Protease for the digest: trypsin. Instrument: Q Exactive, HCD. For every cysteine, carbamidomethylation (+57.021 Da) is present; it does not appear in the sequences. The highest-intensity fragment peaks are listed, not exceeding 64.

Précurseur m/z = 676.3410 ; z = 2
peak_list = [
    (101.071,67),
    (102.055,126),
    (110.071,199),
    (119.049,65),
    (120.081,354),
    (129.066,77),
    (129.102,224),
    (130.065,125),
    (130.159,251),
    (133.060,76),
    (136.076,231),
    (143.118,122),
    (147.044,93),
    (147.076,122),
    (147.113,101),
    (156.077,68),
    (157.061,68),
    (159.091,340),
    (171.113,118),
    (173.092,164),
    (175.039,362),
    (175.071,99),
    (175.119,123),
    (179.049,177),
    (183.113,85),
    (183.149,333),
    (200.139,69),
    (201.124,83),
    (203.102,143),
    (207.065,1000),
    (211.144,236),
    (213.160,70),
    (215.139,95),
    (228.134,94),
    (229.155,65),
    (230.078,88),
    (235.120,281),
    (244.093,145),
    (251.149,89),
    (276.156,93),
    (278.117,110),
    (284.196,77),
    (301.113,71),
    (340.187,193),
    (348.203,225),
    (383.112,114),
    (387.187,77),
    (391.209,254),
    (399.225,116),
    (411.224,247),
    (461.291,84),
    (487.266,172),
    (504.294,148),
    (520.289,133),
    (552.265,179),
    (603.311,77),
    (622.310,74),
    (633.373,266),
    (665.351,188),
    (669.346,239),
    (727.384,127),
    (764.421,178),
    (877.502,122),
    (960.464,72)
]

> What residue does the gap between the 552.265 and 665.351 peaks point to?
The separation is 113.086, consistent with leucine or isoleucine (L/I) at residue mass 113.084.

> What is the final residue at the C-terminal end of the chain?
Lysine, written K.

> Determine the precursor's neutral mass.
1350.667 Da, found by subtracting 1.00728 from the m/z and multiplying the difference by 2.

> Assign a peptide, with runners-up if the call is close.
{"SSGNELVIFEEK": 0.99}

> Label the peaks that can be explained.
imm. E	102.06
imm. F	120.08
y1-18	129.10
a2	147.08
y1	147.11
b2-18	157.06
b2	175.07
y2	276.16
y3-18	387.19
y4	552.27
y5	665.35
y6	764.42
y7	877.50

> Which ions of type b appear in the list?
b2.

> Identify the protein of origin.
Beta-galactosidase 10 (BGAL10, Q9FN08, Arabidopsis thaliana), residues 713 to 724; it is shared, with other genes numbering 3.

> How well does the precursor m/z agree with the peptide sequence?
Theoretical m/z 676.3406; mass error +0.5 ppm.

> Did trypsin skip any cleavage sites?
No missed sites.